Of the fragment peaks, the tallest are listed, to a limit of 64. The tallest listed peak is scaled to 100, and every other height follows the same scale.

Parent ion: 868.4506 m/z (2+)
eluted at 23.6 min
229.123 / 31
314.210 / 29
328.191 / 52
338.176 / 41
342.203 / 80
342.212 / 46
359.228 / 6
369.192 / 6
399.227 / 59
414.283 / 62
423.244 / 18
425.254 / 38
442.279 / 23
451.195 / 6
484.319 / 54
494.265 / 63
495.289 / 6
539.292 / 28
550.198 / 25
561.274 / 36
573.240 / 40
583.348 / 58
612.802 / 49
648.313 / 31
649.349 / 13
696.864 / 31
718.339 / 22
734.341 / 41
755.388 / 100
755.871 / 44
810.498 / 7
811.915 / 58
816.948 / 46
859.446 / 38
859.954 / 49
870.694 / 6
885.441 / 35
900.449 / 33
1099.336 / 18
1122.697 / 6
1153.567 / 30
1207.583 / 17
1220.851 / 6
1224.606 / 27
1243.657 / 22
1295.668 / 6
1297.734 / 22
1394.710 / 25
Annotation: 314.210 -> a3; 328.191 -> IDV internal; 342.203 -> b3; 399.227 -> IDVA internal; 494.265 -> y4; 583.348 -> b6; 612.802 -> y11^2; 648.313 -> y12^2; 811.915 -> y15^2; 859.446 -> prec-18^2; 859.954 -> prec-17^2; 1153.567 -> y10; 1207.583 -> y11-17; 1224.606 -> y11; 1394.710 -> y13
Potential peptides:
  LIDVAASNDQSKPYSK 90%
PTMs: none | Calculated monoisotopic mass: 1734.8788 Da | Explained intensity: 42% | Cleavages seen: 6 of 15 | Neutral mass: 1734.887 Da | Order taken from the database: I2-D3, S7-K12, P13-K16

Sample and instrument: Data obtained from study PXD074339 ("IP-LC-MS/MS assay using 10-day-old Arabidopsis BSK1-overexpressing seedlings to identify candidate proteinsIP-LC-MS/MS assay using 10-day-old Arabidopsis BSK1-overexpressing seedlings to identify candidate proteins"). The sample under study is from Arabidopsis thaliana. Sample details: material: seedlings; time: 10 days; extract: anti-GFP immunoprecipitation. Digestion of the proteins employed trypsin. Instrument: timsTOF Pro (fragmentation by CID).